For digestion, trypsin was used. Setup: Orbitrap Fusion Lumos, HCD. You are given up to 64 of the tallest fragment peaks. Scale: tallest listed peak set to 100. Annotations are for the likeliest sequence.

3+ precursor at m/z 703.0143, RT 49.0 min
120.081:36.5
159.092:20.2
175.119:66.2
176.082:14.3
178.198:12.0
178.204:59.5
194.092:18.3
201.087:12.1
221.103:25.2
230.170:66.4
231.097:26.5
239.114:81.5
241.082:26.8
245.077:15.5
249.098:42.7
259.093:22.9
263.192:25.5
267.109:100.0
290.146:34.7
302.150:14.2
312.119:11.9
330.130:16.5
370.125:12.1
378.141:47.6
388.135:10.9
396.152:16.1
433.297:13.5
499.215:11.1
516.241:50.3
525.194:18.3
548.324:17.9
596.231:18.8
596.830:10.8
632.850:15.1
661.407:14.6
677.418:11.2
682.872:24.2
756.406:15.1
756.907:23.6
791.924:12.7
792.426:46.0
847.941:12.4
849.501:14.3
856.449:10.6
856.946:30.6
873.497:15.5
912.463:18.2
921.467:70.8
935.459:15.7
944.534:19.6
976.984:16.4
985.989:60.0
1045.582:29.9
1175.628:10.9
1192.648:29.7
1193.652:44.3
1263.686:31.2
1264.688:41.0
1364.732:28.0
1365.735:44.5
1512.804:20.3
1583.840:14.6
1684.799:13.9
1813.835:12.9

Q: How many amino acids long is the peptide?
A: 16 residues long.

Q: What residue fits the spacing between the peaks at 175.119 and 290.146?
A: Observed difference: 115.027. Matching residue: aspartate (D). Residue mass: 115.027.

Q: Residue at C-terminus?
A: Arginine (R)

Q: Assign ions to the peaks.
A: 175.119 [y1+ +R], 290.146 [y2+ +D], 516.241 [y4+ +PE], 873.497 [y5+ +K[TMT6plex]], 944.534 [y6+ +A], 1045.582 [y7+ +T], 1192.648 [y8+ +F], 596.830 [y8++], 1263.686 [y9+ +A], 1364.732 [y10+ +T], 682.872 [y10++], 756.406 [y11++ +F], 791.924 [y12++ +A], 856.449 [y13++ +E], 267.109 [b2+ +HE], 396.152 [b3+ +E], 525.194 [b4+ +E], 596.231 [b5+ +A], 499.215 [y4-NH3+], 1175.628 [y8-NH3+], 976.984 [y15-NH3++], 249.098 [b2-H2O+], 378.141 [b3-H2O+], 239.114 [a2+], 201.087 [int(EA)], 231.097 [int(EE-CO)], 241.082 [int(EE-H2O)], 245.077 [int(ED)], 259.093 [int(EE)], 312.119 [int(EEA-H2O)], 330.130 [int(EEA)], 370.125 [int(EEE-H2O)], 388.135 [int(EEE)], 677.418 [int(FTAK[TMT6plex])], 120.081 [imm(F)], 230.170 [cleaved tag], 756.907 [y11++ 13C], 1264.688 [y9+ 13C], 1365.735 [y10+ 13C]

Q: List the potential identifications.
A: HEEEAFTAFTAK[TMT6plex]PEDR
Match confidence: 0.99
Close rivals: none

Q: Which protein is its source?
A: Small ribosomal subunit protein mS34 (Mrps34, Q9JIK9), residues 145 to 160.

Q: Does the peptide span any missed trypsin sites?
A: No missed sites.